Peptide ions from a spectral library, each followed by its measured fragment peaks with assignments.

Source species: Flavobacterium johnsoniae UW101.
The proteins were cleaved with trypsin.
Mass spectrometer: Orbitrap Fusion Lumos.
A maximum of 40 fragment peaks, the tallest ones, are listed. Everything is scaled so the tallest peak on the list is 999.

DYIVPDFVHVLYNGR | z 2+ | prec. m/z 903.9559
(175.118, 29) <y1>
(178.220, 32)
(209.139, 47) <internal-VH-CO>
(213.086, 139) <internal-PD>
(237.134, 93) <internal-VH>
(249.159, 33)
(251.101, 683) <a2>
(251.116, 42)
(279.096, 999) <b2>
(346.183, 45) <y3>
(360.154, 199) <internal-PDF>
(364.185, 31) <a3>
(384.201, 39) <internal-FVH>
(392.180, 234) <b3>
(429.731, 83) <y7^2>
(431.226, 47)
(459.220, 76) <internal-VPDF>
(509.244, 89) <y4>
(568.286, 64)
(596.279, 170) <internal-PDFVH>
(610.315, 36) <y10^2>
(622.327, 206) <y5>
(658.837, 70) <y11^2>
(659.338, 73) <y11^2 13C>
(667.350, 36)
(695.346, 179) <internal-PDFVHV>
(702.361, 30)
(704.371, 37) <y6-NH3>
(721.395, 198) <y6>
(808.433, 79)
(841.424, 42) <y7-NH3>
(858.452, 316) <y7>
(957.520, 95) <y8>
(1104.587, 233) <y9>
(1143.557, 31)
(1219.610, 98) <y10>
(1299.646, 83) <y11-NH3>
(1316.664, 912) <y11>
(1415.732, 109) <y12>
(1572.702, 30)
Probability: 99%